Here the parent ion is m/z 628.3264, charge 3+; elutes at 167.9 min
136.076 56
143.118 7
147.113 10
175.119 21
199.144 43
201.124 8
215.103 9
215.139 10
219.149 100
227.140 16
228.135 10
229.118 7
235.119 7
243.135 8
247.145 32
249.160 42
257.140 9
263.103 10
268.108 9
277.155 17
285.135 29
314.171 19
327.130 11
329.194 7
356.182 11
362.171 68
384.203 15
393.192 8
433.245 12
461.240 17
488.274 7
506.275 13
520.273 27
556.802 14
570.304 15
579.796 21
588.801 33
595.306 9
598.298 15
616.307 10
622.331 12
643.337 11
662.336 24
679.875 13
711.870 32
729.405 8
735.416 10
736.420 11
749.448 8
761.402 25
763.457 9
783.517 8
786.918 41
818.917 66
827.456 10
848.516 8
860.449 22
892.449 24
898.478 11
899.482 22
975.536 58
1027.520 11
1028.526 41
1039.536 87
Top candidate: VFDVVFHPDALHLAM[+15.9949]R
Confidence in the match: 99%
PTMs: oxidation on M15
Error: +0.7 ppm
Bonds covered: 12 of 15
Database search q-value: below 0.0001
Taxon: Drosophila melanogaster
Precursor neutral mass: 1881.957 Da
Order taken from the database: P8-D9, A10-L11, A14-M15
Ion assignments:
136.076 56 none
143.118 7 none
147.113 10 none
175.119 21 y1
199.144 43 internal-VV
201.124 8 none
215.103 9 internal-DV
215.139 10 none
219.149 100 a2
227.140 16 none
228.135 10 none
229.118 7 none
235.119 7 internal-HP
243.135 8 none
247.145 32 b2
249.160 42 none
257.140 9 internal-FH-CO
263.103 10 internal-FD
268.108 9 none
277.155 17 none
285.135 29 internal-FH
314.171 19 internal-DVV
327.130 11 none
329.194 7 y3-CH4SO
356.182 11 none
362.171 68 b3
384.203 15 internal-VFH
393.192 8 y3
433.245 12 a4
461.240 17 b4
488.274 7 y9-CH4SO++
506.275 13 y4
520.273 27 y9++
556.802 14 y10-CH4SO++
570.304 15 none
579.796 21 y10-H2O++
588.801 33 y10++
595.306 9 y15+++
598.298 15 none
616.307 10 none
622.331 12 none
643.337 11 y5
662.336 24 y11++
679.875 13 y12-CH4SO++
711.870 32 y12++
729.405 8 y13-CH4SO++
735.416 10 none
736.420 11 none
749.448 8 none
761.402 25 y13++
763.457 9 y7-CH4SO
783.517 8 none
786.918 41 y14-CH4SO++
818.917 66 y14++
827.456 10 y7
848.516 8 none
860.449 22 y15-CH4SO++
892.449 24 y15++
898.478 11 none
899.482 22 none
975.536 58 y9-CH4SO
1027.520 11 none
1028.526 41 none
1039.536 87 y9

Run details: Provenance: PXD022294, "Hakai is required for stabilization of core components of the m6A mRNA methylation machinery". The sample analysed here came from Drosophila melanogaster. Conditions of this sample: strain: S2R+; material: cells; genotype: control knockdown (lacZ dsRNA). Proteins were digested with trypsin. Data were collected with HCD fragmentation on Q Exactive Plus.